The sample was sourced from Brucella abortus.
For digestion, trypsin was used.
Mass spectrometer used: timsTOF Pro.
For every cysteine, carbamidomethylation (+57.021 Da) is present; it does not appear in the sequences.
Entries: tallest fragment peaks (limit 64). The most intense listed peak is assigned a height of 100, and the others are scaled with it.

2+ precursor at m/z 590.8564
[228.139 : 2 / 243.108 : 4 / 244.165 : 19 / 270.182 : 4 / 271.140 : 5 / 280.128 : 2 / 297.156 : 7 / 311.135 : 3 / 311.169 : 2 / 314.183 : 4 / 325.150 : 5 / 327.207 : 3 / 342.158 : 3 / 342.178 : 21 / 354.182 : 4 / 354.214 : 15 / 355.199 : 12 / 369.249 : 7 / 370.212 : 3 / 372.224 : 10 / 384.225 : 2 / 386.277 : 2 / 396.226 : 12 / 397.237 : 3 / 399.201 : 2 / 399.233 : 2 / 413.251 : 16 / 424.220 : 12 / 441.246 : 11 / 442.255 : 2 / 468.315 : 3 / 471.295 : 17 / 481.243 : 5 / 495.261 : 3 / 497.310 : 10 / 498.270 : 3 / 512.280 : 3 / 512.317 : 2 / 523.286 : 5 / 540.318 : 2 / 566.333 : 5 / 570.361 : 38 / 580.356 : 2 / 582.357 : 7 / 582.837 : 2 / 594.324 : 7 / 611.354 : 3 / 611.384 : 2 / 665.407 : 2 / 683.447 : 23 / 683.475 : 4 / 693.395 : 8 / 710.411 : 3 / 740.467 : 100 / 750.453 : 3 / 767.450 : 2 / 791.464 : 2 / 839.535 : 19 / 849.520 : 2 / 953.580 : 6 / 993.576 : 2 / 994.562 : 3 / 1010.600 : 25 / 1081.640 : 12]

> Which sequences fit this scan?
* VAGNVGIVVQPK - firm, 99%

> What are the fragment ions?
  243.108 internal AGN
  244.165 y2
  270.182 internal VGI
  271.140 internal GNV
  314.183 a4
  325.150 b4-NH3
  342.178 b4
  354.214 y3-H2O
  355.199 y3-NH3
  369.249 internal VGIV
  372.224 y3
  384.225 internal NVGI
  413.251 a5
  424.220 b5-NH3
  441.246 b5
  471.295 y4
  481.243 b6-NH3
  498.270 b6
  570.361 y5
  594.324 b7-NH3
  611.354 b7
  683.447 y6
  693.395 b8-NH3
  740.467 y7
  839.535 y8
  953.580 y9
  993.576 y10-NH3
  1010.600 y10
  1081.640 y11

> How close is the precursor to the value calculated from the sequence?
Expected m/z 590.8561; deviation +0.6 ppm.

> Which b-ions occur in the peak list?
b4, b5, b6 and b7.

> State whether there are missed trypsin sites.
None present.

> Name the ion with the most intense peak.
The m/z 740.467 peak is y7, meaning the last 7 residues (GIVVQPK), charge 1+.